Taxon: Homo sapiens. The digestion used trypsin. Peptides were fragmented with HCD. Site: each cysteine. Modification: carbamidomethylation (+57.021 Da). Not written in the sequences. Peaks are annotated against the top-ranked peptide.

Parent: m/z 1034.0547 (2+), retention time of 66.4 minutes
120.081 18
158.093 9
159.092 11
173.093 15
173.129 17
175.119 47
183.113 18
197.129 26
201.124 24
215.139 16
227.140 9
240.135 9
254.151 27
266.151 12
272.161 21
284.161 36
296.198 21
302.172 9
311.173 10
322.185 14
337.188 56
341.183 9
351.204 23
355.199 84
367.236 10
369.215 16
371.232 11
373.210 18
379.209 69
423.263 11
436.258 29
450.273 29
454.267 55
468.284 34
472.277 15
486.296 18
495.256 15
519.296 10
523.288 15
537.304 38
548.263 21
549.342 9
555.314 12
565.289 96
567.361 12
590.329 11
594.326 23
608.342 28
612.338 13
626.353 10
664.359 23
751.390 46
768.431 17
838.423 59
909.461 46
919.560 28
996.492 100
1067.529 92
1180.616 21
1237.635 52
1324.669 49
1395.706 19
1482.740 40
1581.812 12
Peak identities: y1 (175.12), y2 (322.19), y3 (379.21), y4 (565.29), y5 (664.36), y6 (751.39), y7 (838.42), y8 (909.46), y9 (996.49), y10 (1067.53), y11 (1180.62), y12 (1237.64), y13 (1324.67), y14 (1395.71), y15 (1482.74), y16 (1581.81), b2 (215.14), b5 (486.30), y1-NH3 (158.09), y4-NH3 (548.26), b2-H2O (197.13), b3-H2O (296.20), b5-H2O (468.28), int. TA (173.09), int. TV-CO (173.13), int. TV-H2O (183.11), int. TV (201.12), int. VTA-H2O (254.15), int. VTA (272.16), int. TVT-H2O (284.16), int. TVT (302.17), int. VTAV (371.23), int. TVTA (373.21), F immonium (120.08), W immonium (159.09)
Putative peptide: ITVTAVSASGLASASSVWGFR
Reliability: 90%
Alternatives: none in contention
Molecular formula: C92H147N25O29; Monoisotopic mass: 2066.0797 Da; Mass error: +7.3 ppm; Explained intensity: 65%; Backbone bonds with an ion: 17 of 20; Protein match: Interleukin-27 receptor subunit alpha (IL27RA, Q6UWB1); Measured neutral mass: 2066.095 Da